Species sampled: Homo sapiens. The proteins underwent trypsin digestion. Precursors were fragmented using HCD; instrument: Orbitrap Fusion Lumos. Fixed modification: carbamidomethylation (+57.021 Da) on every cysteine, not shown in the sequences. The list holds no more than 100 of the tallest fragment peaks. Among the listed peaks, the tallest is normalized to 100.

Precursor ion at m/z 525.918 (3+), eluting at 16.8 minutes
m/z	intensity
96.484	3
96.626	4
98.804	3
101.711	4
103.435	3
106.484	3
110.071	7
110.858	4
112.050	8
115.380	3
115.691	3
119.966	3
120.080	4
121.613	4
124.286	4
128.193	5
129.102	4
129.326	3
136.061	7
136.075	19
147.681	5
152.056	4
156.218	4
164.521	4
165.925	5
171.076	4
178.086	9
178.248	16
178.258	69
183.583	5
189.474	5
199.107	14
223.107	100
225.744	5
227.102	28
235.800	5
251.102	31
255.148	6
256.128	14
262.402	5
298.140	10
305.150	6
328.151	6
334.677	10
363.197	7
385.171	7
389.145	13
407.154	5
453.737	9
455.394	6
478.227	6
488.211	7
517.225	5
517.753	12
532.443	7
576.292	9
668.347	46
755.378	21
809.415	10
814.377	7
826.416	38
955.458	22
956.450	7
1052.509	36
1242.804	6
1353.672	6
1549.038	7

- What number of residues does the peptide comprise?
  Residue count: 15.

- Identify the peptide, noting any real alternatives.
  SYSSVPEASPAHTSR
Estimated confidence: very strong

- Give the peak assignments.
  [(363.197, "y3"), (668.347, "y6"), (334.677, "y6^2"), (755.378, "y7"), (826.416, "y8"), (955.458, "y9"), (478.227, "y9^2"), (1052.509, "y10"), (576.292, "y11^2"), (251.102, "b2"), (517.753, "y10-H2O^2"), (407.154, "b4-H2O"), (223.107, "a2"), (199.107, "internal-PE-CO"), (227.102, "internal-PE"), (256.128, "internal-ASP"), (298.140, "internal-PEA"), (385.171, "internal-PEAS"), (110.071, "immonium H"), (136.075, "immonium Y")]